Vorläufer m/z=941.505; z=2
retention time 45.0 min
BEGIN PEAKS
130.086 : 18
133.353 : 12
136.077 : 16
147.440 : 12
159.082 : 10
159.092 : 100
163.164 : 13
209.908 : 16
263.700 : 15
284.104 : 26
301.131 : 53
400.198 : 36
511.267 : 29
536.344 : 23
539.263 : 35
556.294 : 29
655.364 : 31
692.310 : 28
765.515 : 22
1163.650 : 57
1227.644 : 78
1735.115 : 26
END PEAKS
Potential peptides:
* VGVWNVPYM[Oxidation]ANVYLIK, 0.60
Ion assignments:
536.344 → y4
1227.644 → y10
556.294 → b5
655.364 → b6
130.086 → y1-NH3
1163.650 → y10-CH4SO
539.263 → b5-NH3
301.131 → int. WN
400.198 → int. VWN
692.310 → int. PYM[Oxidation]ANV
136.077 → imm. Y
159.092 → imm. W

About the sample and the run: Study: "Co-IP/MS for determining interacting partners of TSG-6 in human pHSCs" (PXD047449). Organism of origin: Homo sapiens. Sample conditions: material: primary hepatic stellate cells; treatment: recombinant His-tagged TSG-6; time: 2 h; extract: anti-His tag co-immunoprecipitation. Enzyme used for proteolysis: trypsin. Acquired on Orbitrap Fusion with HCD.